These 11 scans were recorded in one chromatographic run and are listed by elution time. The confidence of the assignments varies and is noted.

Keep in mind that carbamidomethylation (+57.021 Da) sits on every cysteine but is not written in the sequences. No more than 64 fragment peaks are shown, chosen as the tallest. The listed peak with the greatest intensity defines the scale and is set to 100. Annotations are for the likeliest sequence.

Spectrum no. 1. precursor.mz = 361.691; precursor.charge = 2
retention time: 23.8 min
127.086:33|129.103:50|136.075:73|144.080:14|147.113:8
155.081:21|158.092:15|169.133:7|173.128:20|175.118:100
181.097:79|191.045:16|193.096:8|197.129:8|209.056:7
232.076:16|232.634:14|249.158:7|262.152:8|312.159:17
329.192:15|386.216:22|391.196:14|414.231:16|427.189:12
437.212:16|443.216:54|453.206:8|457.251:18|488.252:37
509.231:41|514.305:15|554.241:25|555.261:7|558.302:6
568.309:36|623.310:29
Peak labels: none
Sequence: unassigned
Neutral mass: 721.367 Da

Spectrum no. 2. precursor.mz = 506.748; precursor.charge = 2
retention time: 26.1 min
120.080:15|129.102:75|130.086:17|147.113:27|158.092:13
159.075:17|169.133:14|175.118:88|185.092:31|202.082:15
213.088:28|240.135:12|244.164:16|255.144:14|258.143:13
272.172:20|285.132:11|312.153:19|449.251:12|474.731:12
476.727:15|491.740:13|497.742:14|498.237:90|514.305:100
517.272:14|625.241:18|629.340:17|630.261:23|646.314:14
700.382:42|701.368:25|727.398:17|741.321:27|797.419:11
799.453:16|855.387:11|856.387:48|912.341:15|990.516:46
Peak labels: none
Sequence: unassigned
Neutral mass: 1011.481 Da

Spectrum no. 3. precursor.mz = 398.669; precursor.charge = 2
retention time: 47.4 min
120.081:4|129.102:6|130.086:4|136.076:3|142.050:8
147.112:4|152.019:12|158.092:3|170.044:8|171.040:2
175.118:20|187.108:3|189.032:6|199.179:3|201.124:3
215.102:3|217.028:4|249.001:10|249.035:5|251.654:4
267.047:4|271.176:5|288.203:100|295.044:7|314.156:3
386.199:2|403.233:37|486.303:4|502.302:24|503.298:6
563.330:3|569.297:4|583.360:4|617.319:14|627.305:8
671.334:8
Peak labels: none
Sequence: none found
Neutral mass: 795.323 Da

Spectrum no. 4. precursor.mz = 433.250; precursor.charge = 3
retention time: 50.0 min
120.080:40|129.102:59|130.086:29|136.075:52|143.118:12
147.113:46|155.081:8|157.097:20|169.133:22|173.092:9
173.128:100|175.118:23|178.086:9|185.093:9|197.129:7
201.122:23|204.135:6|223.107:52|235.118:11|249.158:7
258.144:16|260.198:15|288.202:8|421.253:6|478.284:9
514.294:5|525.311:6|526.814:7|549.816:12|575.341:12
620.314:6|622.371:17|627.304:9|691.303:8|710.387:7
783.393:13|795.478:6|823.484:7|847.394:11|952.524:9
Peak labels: none
Sequence: none found
Neutral mass: 1296.728 Da

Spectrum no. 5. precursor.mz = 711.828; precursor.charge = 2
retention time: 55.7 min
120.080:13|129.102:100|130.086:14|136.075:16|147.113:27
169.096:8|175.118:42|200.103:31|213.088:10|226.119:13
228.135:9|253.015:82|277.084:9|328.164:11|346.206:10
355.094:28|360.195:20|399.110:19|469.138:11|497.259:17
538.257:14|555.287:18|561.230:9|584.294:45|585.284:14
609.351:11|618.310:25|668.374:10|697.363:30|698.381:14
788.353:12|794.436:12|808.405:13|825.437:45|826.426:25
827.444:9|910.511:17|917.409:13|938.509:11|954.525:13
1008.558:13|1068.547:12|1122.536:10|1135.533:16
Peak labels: none
Sequence: unassigned
Neutral mass: 1421.641 Da

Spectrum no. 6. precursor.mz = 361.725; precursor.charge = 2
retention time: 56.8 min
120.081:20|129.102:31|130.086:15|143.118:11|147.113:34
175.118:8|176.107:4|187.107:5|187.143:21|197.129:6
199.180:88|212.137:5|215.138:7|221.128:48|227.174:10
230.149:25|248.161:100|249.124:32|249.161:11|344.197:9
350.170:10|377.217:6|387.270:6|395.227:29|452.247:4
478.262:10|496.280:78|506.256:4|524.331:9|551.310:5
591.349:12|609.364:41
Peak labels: none
Sequence: unassigned
Neutral mass: 721.435 Da

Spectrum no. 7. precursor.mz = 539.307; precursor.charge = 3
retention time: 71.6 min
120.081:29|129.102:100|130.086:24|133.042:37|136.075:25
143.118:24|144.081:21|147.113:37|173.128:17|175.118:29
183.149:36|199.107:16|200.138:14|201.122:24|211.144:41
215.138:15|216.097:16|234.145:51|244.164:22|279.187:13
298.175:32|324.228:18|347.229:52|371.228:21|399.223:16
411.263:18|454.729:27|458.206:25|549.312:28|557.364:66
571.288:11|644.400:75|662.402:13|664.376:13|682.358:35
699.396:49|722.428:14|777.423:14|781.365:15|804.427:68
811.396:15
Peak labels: none
Sequence: none found
Neutral mass: 1614.899 Da

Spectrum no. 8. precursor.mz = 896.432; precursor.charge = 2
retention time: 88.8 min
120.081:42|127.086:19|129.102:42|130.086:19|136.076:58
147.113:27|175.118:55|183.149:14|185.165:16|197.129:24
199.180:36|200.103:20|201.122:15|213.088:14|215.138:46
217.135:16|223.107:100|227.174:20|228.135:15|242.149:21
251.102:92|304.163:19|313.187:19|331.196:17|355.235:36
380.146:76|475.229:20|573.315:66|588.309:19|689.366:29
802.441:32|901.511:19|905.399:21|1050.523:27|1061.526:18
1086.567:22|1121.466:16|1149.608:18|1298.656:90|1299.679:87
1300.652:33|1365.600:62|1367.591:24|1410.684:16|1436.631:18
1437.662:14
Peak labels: none
Sequence: unassigned
Neutral mass: 1790.849 Da

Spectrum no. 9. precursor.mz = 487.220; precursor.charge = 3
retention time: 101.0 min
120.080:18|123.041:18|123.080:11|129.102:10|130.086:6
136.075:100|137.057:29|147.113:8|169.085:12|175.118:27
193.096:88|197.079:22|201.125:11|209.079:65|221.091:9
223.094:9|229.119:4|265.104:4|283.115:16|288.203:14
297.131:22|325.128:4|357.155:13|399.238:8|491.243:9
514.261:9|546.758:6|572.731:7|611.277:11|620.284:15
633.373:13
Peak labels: none
Sequence: none found
Neutral mass: 1458.638 Da

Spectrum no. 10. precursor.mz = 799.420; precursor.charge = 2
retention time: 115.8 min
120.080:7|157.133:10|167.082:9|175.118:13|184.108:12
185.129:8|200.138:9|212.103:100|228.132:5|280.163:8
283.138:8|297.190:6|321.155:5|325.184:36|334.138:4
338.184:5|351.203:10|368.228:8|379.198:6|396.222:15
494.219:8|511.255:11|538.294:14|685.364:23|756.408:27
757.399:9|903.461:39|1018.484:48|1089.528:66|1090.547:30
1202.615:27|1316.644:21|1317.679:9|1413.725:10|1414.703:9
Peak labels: none
Sequence: no reliable match
Neutral mass: 1596.825 Da

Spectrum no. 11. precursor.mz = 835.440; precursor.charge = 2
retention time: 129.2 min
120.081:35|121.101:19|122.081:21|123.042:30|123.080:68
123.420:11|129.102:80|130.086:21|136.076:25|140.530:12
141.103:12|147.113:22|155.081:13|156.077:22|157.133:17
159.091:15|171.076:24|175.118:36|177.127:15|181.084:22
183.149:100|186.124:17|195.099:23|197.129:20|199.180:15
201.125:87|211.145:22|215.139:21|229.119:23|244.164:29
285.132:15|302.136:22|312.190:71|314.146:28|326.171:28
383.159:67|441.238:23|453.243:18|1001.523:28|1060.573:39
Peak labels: none
Sequence: no reliable match
Neutral mass: 1668.865 Da

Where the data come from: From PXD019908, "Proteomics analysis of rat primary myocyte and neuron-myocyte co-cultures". The analysed material came from Rattus norvegicus. The study asks how sympathetic neurons affect cardiomyocyte network dynamics and conduction, using neonatal rat cardiomyocyte monocultures and sympathetic stellate neuron–cardiomyocyte co-cultures. Label-free proteomics compared co-cultures with myocyte monocultures. Only the co-culture runs are in this set. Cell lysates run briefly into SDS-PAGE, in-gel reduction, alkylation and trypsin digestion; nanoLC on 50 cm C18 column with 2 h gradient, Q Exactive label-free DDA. Protease for the digest: trypsin. The mass spectrometer was Q Exactive.